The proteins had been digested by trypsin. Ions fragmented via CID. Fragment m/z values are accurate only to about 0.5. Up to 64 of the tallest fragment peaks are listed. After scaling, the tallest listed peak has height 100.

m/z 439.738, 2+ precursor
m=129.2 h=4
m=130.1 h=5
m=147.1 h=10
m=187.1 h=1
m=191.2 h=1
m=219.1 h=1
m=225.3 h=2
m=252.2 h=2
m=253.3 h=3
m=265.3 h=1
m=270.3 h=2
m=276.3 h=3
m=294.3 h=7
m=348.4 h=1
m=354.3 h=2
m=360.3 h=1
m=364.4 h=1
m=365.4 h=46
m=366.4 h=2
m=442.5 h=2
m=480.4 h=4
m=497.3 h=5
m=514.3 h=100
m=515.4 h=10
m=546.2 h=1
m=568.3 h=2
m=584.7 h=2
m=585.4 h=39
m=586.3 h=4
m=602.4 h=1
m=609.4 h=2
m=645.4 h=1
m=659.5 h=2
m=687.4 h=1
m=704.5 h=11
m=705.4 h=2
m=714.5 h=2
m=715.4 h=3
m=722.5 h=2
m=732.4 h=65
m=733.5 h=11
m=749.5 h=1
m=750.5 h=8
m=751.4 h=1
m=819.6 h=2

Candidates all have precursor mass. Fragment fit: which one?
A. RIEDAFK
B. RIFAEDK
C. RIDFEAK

Result: A, RIEDAFK.

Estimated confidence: 0.99
Marked peaks: 130.1 = y1-NH3 | 147.1 = y1 | 253.3 = b2-NH3 | 276.3 = y2-H2O | 294.3 = y2 | 365.4 = y3 | 366.4 = y3+i | 480.4 = y4 | 497.3 = b4-NH3 | 514.3 = b4 | 515.4 = b4+i | 585.4 = b5 | 586.3 = b5+i | 704.5 = y6-H2O or a6 | 715.4 = b6-NH3 | 722.5 = y6 | 732.4 = b6 | 733.5 = b6+i